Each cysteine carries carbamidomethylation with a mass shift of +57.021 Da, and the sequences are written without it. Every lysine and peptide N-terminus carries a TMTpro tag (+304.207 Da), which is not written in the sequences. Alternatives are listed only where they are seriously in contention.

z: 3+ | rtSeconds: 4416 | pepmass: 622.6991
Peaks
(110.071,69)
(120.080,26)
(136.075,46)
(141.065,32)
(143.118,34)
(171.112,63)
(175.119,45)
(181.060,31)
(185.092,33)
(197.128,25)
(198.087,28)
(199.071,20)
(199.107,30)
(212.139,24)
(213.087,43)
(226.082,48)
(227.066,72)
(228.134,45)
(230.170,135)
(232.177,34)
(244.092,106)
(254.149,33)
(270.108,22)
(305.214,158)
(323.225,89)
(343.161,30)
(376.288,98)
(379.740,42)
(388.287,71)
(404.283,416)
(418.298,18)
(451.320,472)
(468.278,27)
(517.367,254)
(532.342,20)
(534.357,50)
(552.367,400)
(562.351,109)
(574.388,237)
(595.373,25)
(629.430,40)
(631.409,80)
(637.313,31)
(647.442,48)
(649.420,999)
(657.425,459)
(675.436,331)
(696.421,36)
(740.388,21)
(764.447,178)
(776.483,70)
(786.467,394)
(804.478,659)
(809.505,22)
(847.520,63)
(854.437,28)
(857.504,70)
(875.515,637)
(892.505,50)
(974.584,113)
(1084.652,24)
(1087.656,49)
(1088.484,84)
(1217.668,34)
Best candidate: VLGTEAVQDPTK (prob. 99%)
Calculated monoisotopic mass: 1865.0755 Da | Mass error: -0.0 ppm | Matched intensity: 82% | Bonds covered: 11 of 11 | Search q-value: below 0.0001 | Protein: U4/U6 small nuclear ribonucleoprotein Prp3 (Prpf3, Q922U1) | Location: 484-495 | Taxon: Mus musculus | Stretches of unproven order: none
Ions assigned: 649.420 = y3, 804.478 = b5, 875.515 = b6, 451.320 = y1, 657.425 = b4-H2O, 404.283 = b1, 552.367 = y2, 786.467 = b5-H2O, 675.436 = b4, 517.367 = b2, 574.388 = b3, 764.447 = y4, 305.214 = whole tag, 974.584 = b7, 244.092 = int(QD), 376.288 = a1, 631.409 = y3-H2O, 776.483 = a5, 857.504 = b6-H2O, 171.112 = int(LG), 847.520 = a6, 892.505 = y5, 534.357 = y2-H2O, 647.442 = a4, 228.134 = int(VQ), 213.087 = int(DP), 143.118 = int(LG-CO), 1217.668 = b9, 185.092 = int(DP-CO), 343.161 = int(VQD), 199.107 = int(PT)

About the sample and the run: Species of origin: Mus musculus. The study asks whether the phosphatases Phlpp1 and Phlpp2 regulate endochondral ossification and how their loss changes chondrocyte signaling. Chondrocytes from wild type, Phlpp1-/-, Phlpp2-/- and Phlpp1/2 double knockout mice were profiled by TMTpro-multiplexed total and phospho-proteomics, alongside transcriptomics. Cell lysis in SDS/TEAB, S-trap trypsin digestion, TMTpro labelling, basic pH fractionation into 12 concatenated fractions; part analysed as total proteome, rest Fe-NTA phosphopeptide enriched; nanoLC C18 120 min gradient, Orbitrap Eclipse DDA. Sample details: material: chondrocytes; extract: total protein (unenriched); fraction: 05. Digestion was done with trypsin.